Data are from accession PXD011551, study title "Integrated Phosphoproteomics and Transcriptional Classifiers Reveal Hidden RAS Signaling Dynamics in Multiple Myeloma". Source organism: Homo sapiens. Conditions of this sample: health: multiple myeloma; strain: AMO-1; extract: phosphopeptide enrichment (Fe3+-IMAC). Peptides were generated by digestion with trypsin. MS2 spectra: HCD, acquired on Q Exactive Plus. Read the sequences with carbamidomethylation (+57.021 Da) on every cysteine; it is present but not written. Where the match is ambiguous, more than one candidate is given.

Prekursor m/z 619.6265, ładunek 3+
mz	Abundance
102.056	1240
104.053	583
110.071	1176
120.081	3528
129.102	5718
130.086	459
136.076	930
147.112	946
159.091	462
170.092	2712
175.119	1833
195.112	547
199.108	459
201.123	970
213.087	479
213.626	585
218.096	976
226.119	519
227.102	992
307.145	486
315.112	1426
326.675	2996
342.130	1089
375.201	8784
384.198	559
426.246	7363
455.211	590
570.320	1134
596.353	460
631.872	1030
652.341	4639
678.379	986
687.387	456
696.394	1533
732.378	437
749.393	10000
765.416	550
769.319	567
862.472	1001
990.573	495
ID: NMS(ph)PDEIKIPPEPPGR [highly likely, 90%]
Mods: phosphorylation on S3
Elemental formula: C77H126N21O28PS
Error: +2.0 ppm
Intensity explained: 67%
Cleavages seen: 6 of 15
Protein's organism: Homo sapiens
Stretches of unproven order: N1-I7, P11-E12, P13-G15
Interpreted peaks: 749.393 is y_7 | 375.201 is y_7++ | 426.246 is y_4 | 652.341 is y_6 | 326.675 is y_6++ | 175.119 is y_1 | 696.394 is int. PDEIKI | 315.112 is b_3-H3PO4 | 102.056 is imm. E | 342.130 is int. PDE | 862.472 is y_8 | 227.102 is int. PE | 218.096 is a_2 | 455.211 is int. PDEI | 213.626 is y_4++ | 104.053 is imm. M | 769.319 is b_7-H3PO4 | 195.112 is int. PP | 990.573 is y_9 | 213.087 is int. PD | 199.108 is int. PE-CO